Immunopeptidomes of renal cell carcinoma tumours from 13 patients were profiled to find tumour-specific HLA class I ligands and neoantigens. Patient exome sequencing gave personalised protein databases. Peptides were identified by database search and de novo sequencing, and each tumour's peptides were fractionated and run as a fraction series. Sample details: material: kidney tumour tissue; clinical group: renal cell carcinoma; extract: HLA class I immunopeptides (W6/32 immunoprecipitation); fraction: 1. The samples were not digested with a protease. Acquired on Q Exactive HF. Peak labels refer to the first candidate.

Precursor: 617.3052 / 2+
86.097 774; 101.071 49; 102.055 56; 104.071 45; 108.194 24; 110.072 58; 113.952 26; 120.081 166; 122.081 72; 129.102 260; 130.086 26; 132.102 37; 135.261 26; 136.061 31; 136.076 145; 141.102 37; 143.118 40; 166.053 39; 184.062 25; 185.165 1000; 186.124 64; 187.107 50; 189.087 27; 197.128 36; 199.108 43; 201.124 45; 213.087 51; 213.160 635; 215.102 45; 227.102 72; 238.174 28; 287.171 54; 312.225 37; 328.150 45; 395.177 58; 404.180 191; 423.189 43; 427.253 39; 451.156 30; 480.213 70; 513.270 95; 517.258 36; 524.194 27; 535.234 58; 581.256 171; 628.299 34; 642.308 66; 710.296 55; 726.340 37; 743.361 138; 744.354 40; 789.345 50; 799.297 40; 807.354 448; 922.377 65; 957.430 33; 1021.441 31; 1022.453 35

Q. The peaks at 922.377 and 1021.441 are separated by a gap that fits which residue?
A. Spacing 99.064 -> valine (V), residue mass 99.068.

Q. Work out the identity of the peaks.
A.
86.097: immonium L/I
102.055: immonium E
166.053: y1
185.165: a2
186.124: internal GK
187.107: internal VD-CO
199.108: internal PE-CO
213.087: internal DP
213.160: b2
215.102: internal VD
227.102: internal PE
287.171: internal TGK
312.225: b3
328.150: internal PET
395.177: y7-H2O^2
404.180: y7^2
423.189: y3
427.253: b4
480.213: y4
517.258: y5-CH4SO
581.256: y5
642.308: internal PETGKE
710.296: y6
789.345: y7-H2O
807.354: y7
922.377: y8
1021.441: y9
1022.453: y9 isotope

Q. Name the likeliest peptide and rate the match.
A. VIVDPETGKEM[Oxidation]
Match confidence: 99%

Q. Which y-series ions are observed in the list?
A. y1, y3, y4, y5, y6, y7, y8 and y9.

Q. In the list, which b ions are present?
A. b2, b3 and b4.

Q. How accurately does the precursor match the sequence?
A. The calculated m/z equals 617.3052; accordingly, the error equals 0.0 ppm.

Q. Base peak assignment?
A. The signal at m/z 185.165 is annotated a2: the first 2 residues (VI), charge 1+, minus CO.